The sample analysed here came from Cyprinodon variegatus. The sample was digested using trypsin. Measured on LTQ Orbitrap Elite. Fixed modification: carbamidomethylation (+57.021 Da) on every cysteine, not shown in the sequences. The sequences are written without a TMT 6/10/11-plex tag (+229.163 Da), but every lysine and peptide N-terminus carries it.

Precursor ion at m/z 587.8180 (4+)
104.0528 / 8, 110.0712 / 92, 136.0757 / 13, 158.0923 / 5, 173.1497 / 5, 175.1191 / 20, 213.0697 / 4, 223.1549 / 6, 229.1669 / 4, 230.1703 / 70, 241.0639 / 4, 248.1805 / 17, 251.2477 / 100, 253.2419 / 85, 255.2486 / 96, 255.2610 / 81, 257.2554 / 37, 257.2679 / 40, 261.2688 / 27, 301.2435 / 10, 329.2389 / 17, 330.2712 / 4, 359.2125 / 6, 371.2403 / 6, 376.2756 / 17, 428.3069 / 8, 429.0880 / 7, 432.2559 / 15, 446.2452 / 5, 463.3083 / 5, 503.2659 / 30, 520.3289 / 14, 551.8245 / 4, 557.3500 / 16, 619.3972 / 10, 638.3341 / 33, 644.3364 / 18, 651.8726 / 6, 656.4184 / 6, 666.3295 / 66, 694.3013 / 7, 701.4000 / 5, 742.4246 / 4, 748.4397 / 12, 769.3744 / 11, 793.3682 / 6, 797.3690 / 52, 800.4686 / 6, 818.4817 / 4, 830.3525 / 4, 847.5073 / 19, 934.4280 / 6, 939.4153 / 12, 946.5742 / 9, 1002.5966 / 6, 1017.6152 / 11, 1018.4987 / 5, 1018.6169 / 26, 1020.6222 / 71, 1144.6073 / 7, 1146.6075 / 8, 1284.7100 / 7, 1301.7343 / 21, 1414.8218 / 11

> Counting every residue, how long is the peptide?
The peptide is 17 residues long.

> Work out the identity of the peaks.
175.12 y1, 432.26 y4, 644.34 y6, 551.82 y8++, 1301.73 y10, 1414.82 y11, 359.21 b1, 446.25 b2, 503.27 b3, 666.33 b4, 797.37 b5, 934.43 b6, 158.09 y1-NH3, 1284.71 y10-NH3, 638.33 a4, 769.37 a5, 104.05 imm. M, 110.07 imm. H, 136.08 imm. Y, 230.17 tag ion

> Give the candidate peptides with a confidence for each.
ESGYMHIQATKPDTVGR - near certain, 99%

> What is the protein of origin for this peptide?
Epoxide hydrolase (A0A3Q2G855), residues 295 to 311.

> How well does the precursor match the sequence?
The calculated m/z is 587.8163, so the error is +2.9 ppm.